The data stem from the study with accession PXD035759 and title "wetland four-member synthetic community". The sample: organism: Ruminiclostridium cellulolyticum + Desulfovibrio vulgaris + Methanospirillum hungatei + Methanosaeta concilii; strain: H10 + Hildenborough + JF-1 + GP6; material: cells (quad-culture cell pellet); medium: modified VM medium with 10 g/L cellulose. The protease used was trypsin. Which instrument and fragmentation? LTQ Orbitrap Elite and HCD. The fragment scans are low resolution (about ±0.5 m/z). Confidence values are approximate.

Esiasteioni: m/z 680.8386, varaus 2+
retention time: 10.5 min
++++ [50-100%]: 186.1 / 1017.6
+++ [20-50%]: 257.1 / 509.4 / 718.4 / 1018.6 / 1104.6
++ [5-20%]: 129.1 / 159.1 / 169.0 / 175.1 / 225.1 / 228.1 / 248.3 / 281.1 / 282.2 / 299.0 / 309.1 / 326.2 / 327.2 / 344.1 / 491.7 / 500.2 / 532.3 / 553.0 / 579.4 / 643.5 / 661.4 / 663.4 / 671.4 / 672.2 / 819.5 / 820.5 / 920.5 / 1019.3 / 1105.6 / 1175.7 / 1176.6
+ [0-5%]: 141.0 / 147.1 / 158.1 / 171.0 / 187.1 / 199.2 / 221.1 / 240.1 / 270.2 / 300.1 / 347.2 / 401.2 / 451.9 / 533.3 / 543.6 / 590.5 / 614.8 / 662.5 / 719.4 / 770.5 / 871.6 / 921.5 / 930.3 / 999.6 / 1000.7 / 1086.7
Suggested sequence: GQASPTTGEGQVTK
Match confidence: very strong
Modifications: none
Molecular formula: C55H93N17O23
Calculated mass: 1359.6630 Da
Precursor mass error: -0.3 ppm
Taxon: Nitratidesulfovibrio vulgaris
Annotation:
129.1: y1-18
147.1: y1
158.1: a2
169.0: b2-17
186.1: b2
240.1: b3-17
248.3: y2
257.1: b3
326.2: b4-18
327.2: b4-17
344.1: b4
347.2: y3
509.4: y10^2
532.3: y5
533.3: y5 isotope
553.0: y11^2
661.4: y6
662.5: y6 isotope
672.2: p-18^2
718.4: y7
719.4: y7 isotope
819.5: y8
820.5: y8 isotope
920.5: y9
921.5: y9 isotope
999.6: y10-18
1017.6: y10
1018.6: y10 isotope
1086.7: y11-18
1104.6: y11
1105.6: y11 isotope
1175.7: y12
1176.6: y12 isotope